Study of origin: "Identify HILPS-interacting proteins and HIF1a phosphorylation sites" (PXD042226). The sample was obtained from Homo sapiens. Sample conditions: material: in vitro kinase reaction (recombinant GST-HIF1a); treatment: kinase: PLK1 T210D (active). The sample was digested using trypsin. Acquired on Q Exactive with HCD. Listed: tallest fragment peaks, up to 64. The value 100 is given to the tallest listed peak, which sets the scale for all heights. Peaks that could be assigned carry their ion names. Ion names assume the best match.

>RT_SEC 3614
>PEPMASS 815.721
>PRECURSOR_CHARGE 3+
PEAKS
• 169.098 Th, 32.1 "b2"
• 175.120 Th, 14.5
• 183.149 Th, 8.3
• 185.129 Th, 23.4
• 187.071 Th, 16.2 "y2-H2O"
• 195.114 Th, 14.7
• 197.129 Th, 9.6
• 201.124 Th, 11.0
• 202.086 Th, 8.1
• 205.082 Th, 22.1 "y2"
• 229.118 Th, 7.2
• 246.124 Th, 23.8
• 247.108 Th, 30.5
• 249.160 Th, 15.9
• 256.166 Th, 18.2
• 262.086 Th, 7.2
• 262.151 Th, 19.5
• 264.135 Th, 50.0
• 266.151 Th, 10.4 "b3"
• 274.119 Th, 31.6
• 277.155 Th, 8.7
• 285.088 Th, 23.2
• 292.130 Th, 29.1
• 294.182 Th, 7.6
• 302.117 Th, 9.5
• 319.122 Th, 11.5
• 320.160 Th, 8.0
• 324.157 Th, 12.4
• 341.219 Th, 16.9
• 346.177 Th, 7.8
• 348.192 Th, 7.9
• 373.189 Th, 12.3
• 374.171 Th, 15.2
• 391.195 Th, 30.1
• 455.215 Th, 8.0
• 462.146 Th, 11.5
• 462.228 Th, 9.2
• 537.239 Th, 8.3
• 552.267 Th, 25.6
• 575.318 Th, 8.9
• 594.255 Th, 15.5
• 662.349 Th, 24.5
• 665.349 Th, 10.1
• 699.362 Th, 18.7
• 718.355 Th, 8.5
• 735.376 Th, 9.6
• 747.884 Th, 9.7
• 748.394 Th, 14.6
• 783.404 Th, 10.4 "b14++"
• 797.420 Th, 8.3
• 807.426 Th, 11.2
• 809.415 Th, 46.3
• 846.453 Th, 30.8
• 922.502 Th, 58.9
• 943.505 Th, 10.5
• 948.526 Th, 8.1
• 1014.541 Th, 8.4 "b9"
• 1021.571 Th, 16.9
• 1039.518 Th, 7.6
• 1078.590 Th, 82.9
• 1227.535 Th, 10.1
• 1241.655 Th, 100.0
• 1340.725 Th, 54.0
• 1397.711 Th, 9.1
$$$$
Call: APPPVFYNKPPEIDITC[Carbamidomethyl]WDAD
Reliability: high
PTMs: carbamidomethylation on C17 | Monoisotopic mass: 2444.1358 Da | Matched intensity: 8% | Backbone bonds with an ion: 5 of 20 | Protein's organism: Homo sapiens | Neutral mass: 2444.141 Da | Order not fixed by the main ion series: A1-P2, P4-K9, P10-D14, I15-D19, A20-D21